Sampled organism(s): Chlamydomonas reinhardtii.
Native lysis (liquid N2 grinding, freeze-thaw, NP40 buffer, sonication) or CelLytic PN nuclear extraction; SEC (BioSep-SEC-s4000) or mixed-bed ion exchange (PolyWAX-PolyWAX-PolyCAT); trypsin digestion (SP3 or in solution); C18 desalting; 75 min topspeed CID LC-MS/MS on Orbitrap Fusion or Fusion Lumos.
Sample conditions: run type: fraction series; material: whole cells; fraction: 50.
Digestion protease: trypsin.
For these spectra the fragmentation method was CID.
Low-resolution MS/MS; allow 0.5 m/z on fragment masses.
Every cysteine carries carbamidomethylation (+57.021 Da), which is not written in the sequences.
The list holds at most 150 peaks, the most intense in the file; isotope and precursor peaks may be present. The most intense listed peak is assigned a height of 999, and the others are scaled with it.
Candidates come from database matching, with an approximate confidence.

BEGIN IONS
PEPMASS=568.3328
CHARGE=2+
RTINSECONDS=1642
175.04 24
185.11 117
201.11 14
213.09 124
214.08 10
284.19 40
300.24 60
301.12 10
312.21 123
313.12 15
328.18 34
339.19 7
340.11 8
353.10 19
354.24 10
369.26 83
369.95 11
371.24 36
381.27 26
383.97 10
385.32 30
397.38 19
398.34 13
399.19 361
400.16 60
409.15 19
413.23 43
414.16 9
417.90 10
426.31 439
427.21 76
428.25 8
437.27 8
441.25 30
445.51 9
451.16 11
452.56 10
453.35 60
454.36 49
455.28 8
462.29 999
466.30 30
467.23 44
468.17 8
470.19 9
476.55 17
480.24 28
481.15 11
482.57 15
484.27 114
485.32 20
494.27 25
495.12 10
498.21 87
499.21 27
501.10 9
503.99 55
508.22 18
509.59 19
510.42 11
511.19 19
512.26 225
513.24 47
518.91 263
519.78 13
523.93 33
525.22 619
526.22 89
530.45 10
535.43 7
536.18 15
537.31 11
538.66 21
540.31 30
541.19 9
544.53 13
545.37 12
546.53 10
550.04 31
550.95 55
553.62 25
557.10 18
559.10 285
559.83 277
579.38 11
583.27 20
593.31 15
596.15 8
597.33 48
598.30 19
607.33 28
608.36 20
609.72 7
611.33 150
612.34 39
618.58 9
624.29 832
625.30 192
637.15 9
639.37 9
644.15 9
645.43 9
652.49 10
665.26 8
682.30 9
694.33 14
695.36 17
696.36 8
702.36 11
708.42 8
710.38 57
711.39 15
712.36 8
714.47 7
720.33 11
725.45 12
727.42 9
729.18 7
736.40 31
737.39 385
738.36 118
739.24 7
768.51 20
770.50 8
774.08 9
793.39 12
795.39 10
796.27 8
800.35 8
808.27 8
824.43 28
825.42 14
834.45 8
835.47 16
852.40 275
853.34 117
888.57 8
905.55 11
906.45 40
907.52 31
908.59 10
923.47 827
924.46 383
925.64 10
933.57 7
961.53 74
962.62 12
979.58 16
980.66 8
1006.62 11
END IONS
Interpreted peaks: y(1) = 175.04, y(2) = 312.21, y(3) = 426.31, y(4) = 525.22, y(5) = 624.29, y(6) = 737.39, y(6) 2+ = 369.26, y(7) = 852.40, y(8) = 923.47, y(8) 2+ = 462.29, y(9) 2+ = 518.91, b(2) = 213.09, b(3) = 284.19, b(4) = 399.19, b(5) = 512.26, b(6) = 611.33, b(7) = 710.38, b(8) = 824.43, b(9) = 961.53, y(5)-NH3 = 607.33, y(8)-NH3 = 906.45, b(4)-H2O = 381.27, b(5)-H2O = 494.27, a(2) = 185.11, a(4) = 371.24, a(5) = 484.27, parent-H2O 2+ = 559.10, b(4) M+1 = 400.16, y(3) M+1 = 427.21, b(5)-H2O M+1 = 495.12, b(5) M+1 = 513.24, y(4) M+1 = 526.22, b(6) M+1 = 612.34, y(5) M+1 = 625.30, b(7) M+1 = 711.39, y(6) M+1 = 738.36, b(8) M+1 = 825.42, y(7) M+1 = 853.34, y(8) M+1 = 924.46, b(9) M+1 = 962.62
Suggested sequence: VIADIVVNHR, 99%
Modified residues: none | Chemical formula: C50H86N16O14 | Precursor mass error: +0.1 ppm | Explained intensity: 78% | Bonds covered: 9 of 9 | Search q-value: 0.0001 | Protein's organism: Chlamydomonas reinhardtii | Precursor neutral mass: 1134.651 Da | Residues whose order the peaks leave open: none